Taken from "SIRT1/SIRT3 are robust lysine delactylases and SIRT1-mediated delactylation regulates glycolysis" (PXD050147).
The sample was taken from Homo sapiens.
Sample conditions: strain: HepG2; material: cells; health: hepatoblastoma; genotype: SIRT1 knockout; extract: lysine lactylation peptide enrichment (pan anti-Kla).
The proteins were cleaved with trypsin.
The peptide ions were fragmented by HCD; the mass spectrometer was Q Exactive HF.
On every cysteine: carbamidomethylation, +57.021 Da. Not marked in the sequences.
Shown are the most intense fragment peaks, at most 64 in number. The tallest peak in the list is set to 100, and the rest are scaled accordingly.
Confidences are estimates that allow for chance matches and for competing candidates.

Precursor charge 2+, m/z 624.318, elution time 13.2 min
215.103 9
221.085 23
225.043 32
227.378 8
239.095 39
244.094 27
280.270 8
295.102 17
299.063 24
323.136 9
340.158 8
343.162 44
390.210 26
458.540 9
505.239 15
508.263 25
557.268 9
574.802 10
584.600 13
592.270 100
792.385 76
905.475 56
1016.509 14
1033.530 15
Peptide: VDQLK[Lactyl]SDQSR
Certainty: likely
Precursor neutral mass: 1246.621 Da
Peak identities: 390.210 y3 | 505.239 y4 | 592.270 y5 | 792.385 y6 | 905.475 y7 | 1033.530 y8 | 215.103 b2 | 343.162 b3 | 1016.509 y8-NH3 | 508.263 y8-H2O^2 | 244.094 int(DQ)